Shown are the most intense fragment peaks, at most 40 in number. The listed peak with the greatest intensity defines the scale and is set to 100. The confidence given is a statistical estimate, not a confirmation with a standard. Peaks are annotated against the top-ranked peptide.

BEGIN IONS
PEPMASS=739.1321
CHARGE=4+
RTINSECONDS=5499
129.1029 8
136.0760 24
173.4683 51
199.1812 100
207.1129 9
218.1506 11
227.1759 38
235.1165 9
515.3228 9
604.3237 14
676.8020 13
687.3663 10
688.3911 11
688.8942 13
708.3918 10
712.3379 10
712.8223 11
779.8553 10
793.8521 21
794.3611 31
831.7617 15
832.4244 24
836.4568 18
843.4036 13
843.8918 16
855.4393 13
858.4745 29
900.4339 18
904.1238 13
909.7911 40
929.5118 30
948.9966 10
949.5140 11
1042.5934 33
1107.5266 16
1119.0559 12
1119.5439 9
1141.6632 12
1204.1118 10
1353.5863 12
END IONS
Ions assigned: {"a2": 199.1812, "y26^3": 909.7911, "b2": 227.1759, "y11": 1042.5934, "y10": 929.5118, "y9": 858.4745, "Imm-Y": 136.0760, "y24^3": 831.7617, "y25^3": 855.4393, "y14^2+i": 688.8942, "y12": 1141.6632, "b21-17^2": 1119.0559, "y14^2": 688.3911, "y2": 218.1506, "y18^2": 948.9966, "y5": 515.3228, "y1-18": 129.1029}
Best match: IIYASGLDSHYQTEPHVLAGTANPTVAK
Match confidence: 90%
Other candidates: none found
Modifications: none; Monoisotopic mass: 2952.4981 Da; Precursor mass error: +0.4 ppm; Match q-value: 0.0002; Protein's organism: Homo sapiens; Observed mass: 2952.499 Da; Residues the ladder does not order: S5-H10, Y11-E14, P15-H16, G20-N23, P24-V26, A27-K28

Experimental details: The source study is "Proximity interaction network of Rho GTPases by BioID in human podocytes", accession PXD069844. Organism of origin: Homo sapiens. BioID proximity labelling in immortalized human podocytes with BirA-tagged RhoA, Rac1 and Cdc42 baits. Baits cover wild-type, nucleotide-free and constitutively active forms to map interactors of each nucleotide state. Recorded for this sample: material: immortalized podocytes, streptavidin pulldown; treatment: BioID bait Rac1; genotype: wild type. The protease here was trypsin. The spectra were recorded on Orbitrap Fusion.